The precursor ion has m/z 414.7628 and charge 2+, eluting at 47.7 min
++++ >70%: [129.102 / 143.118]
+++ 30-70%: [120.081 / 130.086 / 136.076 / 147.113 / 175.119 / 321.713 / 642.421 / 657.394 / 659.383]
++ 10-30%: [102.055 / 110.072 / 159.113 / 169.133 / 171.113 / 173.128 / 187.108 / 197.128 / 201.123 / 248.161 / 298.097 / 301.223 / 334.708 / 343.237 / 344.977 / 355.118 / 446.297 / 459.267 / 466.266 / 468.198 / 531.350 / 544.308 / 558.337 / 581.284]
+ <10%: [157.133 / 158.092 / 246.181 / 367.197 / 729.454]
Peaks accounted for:
147.113: y1
246.181: y2
446.297: y4
642.421: y6
321.713: y6(2+)
729.454: y7
187.108: b2
129.102: y1-H2O
130.086: y1-NH3
466.266: b5-H2O
159.113: a2
Proposed peptide: VSPVTVVK, probability 0.99
Elemental formula: C38H69N9O11 | Monoisotopic mass: 827.5117 Da | Error: -0.7 ppm | Bonds covered: 5 of 7 | Protein: Lysoplasmalogenase TMEM86A (Tmem86a, Q9D8N3) | Location: 2-9 | Measured neutral mass: 827.511 Da | Residues whose order the peaks leave open: P3-V4, T5-V6

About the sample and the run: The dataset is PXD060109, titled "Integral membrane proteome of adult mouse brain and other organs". The sample was sourced from Mus musculus. Sample conditions: genotype: wild type; material: kidney; extract: integral membrane fraction (carbonate-extracted); time: adult. Proteolysis was carried out with trypsin.